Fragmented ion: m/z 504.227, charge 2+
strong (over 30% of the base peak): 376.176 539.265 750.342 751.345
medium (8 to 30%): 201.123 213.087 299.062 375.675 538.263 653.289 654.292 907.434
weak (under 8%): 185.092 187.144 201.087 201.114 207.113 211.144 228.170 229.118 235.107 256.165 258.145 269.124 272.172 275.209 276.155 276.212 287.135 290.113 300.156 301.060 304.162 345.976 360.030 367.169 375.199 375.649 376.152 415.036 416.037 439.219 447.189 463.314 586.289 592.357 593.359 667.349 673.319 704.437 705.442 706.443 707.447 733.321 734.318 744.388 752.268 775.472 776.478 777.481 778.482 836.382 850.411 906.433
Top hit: GNYSFYEK (good, 90%)
Modified residues: none | Chemical formula: C47H62N10O15 | Calculated monoisotopic mass: 1006.4396 Da | Intensity explained: 4% | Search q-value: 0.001 | From protein: ABC transporter, ATP-binding protein (CT0375, Q8KFF2) | Location: 250-257 | Protein's organism: Chlorobaculum tepidum | Observed mass: 1006.439 Da | Stretches of unproven order: G1-N2, E7-K8
Annotation: 258.145 = y2-H2O | 276.155 = y2 | 439.219 = y3 | 586.289 = y4 | 673.319 = y5 | 836.382 = y6
Likely co-fragmented peptide: VGVPDYAER, 2+, precursor 503.25. Ions: 256.165 = b3 | 304.162 = y2 | 375.199 = y3 | 538.263 = y4 | 653.289 = y5 | 750.342 = y6 | 906.433 = y8

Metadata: Source species: Chlorobaculum tepidum TLS. Sample conditions: material: extracellular sulfur globules; time: 40 hours post incubation. Cleavage enzyme: trypsin. Peptides were fragmented with HCD.